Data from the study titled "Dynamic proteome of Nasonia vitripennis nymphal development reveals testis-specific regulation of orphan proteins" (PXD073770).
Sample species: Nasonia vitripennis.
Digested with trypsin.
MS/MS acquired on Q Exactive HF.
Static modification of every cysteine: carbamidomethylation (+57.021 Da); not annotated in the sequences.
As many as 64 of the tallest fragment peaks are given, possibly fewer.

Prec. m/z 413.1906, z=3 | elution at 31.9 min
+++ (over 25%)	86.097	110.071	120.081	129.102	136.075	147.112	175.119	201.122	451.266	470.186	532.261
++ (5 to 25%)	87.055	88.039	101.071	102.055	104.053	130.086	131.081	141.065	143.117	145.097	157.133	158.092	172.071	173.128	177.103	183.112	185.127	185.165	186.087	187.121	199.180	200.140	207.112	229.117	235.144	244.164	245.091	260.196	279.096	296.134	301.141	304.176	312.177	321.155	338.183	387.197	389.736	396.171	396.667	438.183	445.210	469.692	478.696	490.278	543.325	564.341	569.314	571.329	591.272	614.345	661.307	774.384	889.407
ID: NAYDLEGYHR
Certainty: high
Chemical formula: C54H76N16O18 | Precursor error: -1.9 ppm | Matched intensity: 38% | Bonds covered: 7 of 9 | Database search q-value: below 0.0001 | Order taken from the database: N1-A2, G7-Y8
What each peak is: 175.119 is y1 +R, 312.177 is y2 +H, 532.261 is y4 +GY, 661.307 is y5 +E, 774.384 is y6 +L, 889.407 is y7 +D, 445.210 is y7++, 186.087 is b2 +NA, 87.055 is a1, 158.092 is a2, 321.155 is a3, 86.097 is immonium L/I, 88.039 is immonium D, 102.055 is immonium E, 110.071 is immonium H, 136.075 is immonium Y